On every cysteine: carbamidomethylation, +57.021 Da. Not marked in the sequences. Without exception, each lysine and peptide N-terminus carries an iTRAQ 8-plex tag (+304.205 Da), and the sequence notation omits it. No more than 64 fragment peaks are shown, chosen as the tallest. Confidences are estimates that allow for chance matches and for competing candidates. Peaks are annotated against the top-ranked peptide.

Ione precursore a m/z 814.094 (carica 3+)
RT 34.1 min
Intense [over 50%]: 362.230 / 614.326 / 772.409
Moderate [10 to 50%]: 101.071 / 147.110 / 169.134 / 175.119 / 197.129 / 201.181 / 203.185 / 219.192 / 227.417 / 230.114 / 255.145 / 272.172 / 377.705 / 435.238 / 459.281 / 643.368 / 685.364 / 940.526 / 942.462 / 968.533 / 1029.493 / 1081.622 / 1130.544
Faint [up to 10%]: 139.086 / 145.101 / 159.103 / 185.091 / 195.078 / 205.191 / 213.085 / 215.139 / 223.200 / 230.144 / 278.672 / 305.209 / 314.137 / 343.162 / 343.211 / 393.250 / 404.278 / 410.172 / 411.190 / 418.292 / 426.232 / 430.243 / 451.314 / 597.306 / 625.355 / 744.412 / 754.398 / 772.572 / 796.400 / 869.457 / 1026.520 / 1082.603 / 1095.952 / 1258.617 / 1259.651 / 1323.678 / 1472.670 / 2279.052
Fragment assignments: 772.409 b5 | 614.326 y6 | 362.230 b1 | 968.533 b7 | 685.364 y7 | 1029.493 y10 | 272.172 y2 | 169.134 internal-PV-CO | 255.145 y2-NH3 | 230.114 internal-TQ | 197.129 internal-PV | 1130.544 y11 | 942.462 y9 | 175.119 y1 | 101.071 immonium Q | 1081.622 b8 | 643.368 b4 | 459.281 b2 | 411.190 internal-PPSE | 754.398 b5-H2O | 1258.617 y12 | 314.137 internal-PSE | 343.211 y3 | 625.355 b4-H2O | 430.243 y4 | 597.306 y6-NH3 | 215.139 internal-LT | 185.091 internal-PS | 796.400 y8-NH3 | 869.457 b6 | 343.162 internal-APSS
Sequences that fit:
- GPPSEPVLTQTSEQAPSSAPR, 0.99
Modifications: only the fixed ones | Molecular formula: C97[13C]7H170N29[15N]O37 | Theoretical neutral mass: 2439.2548 Da | Share of listed intensity explained: 69% | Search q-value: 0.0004 | Observed mass: 2439.260 Da

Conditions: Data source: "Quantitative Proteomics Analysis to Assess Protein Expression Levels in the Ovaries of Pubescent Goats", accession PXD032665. Sample origin: Capra hircus. Sample details: strain: Anhui white goat; material: ovary; itraq mix: prepubertal and pubertal ovaries. Protease: trypsin. Note that the instrument was Q Exactive HF.